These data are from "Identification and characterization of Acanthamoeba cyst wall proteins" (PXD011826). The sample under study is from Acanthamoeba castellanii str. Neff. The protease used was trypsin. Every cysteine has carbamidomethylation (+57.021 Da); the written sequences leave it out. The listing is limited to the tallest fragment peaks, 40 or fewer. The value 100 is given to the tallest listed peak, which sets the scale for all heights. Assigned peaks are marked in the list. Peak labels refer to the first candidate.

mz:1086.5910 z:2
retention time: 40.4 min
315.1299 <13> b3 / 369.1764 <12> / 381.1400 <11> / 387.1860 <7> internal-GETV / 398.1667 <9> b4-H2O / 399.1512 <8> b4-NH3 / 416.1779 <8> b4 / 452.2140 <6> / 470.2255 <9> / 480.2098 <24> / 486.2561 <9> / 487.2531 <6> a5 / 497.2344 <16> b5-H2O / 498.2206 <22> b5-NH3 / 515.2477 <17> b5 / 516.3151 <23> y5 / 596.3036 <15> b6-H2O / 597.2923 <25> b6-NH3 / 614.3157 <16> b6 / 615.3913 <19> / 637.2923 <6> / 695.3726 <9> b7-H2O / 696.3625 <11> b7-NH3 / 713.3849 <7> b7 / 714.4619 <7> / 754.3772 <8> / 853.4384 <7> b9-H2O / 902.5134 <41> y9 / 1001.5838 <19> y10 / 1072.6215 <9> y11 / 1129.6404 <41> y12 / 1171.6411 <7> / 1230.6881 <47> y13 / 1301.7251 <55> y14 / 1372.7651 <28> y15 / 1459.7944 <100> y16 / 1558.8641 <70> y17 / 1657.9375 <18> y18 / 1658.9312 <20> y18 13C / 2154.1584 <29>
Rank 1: QGETVVVSAATGAVGMVVGQLAK 0.99
Modified residues: none
Elemental formula: C93H162N26O31S
Calculated mass: 2171.1620 Da
Intensity explained: 82%
From protein: Oxidoreductase, zincbinding dehydrogenase superfamily protein (ACA1_315630, L8GYF9)
Taxon: Acanthamoeba castellanii
Neutral mass: 2171.167 Da